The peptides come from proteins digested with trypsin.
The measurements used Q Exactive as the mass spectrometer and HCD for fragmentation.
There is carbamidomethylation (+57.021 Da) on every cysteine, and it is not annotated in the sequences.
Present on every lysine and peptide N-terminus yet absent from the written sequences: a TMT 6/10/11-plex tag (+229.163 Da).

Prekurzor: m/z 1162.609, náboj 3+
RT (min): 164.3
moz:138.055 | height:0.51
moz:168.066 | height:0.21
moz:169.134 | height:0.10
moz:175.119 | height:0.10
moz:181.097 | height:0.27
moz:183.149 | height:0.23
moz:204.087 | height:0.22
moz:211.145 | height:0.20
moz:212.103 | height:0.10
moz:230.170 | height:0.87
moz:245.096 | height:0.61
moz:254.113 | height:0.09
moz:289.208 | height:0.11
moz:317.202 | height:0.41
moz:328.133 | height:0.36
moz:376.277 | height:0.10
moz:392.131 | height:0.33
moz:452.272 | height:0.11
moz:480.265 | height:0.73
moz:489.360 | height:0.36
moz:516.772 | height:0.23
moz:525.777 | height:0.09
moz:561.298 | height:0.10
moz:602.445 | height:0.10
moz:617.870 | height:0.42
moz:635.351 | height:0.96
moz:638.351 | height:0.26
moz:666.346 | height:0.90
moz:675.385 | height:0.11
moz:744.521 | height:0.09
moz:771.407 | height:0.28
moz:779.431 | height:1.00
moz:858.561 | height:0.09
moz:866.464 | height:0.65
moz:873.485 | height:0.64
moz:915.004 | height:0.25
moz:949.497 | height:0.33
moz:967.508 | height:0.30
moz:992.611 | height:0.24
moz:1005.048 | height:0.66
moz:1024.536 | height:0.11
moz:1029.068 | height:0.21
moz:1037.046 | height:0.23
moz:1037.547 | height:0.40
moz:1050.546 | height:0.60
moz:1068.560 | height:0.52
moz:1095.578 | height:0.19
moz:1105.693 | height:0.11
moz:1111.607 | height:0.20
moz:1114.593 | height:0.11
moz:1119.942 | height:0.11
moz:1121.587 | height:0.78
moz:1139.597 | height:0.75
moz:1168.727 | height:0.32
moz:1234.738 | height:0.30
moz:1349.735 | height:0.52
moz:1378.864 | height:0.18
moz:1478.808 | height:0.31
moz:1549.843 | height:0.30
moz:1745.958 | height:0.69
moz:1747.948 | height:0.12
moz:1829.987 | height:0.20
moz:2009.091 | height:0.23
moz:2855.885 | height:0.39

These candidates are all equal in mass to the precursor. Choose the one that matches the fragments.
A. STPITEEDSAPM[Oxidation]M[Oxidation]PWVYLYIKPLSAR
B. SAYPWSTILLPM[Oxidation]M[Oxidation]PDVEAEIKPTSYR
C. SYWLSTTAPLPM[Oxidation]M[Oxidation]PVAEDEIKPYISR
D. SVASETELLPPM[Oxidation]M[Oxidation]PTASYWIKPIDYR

Best fit: C
The b and y ions that match come to 2 for A, 2 for B, 20 for C and 2 for D.

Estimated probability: 99%
Peak identities: 175.119 -> y1; 183.149 -> internal PL-CO; 211.145 -> internal PL; 230.170 -> whole tag; 245.096 -> internal PM[Oxidation]; 289.208 -> a1; 317.202 -> b1; 392.131 -> internal PM[Oxidation]M[Oxidation]; 452.272 -> a2; 480.265 -> b2; 617.870 -> y8^2; 635.351 -> y5; 638.351 -> a3; 666.346 -> b3; 675.385 -> y9^2; 779.431 -> b4; 866.464 -> b5; 873.485 -> y13^2; 949.497 -> b6-H2O; 967.508 -> b6; 992.611 -> y6; 1050.546 -> b7-H2O; 1068.560 -> b7; 1105.693 -> y7; 1121.587 -> b8-H2O; 1139.597 -> b8; 1234.738 -> y8; 1349.735 -> b10; 1478.808 -> y10; 1549.843 -> y11; 1745.958 -> y13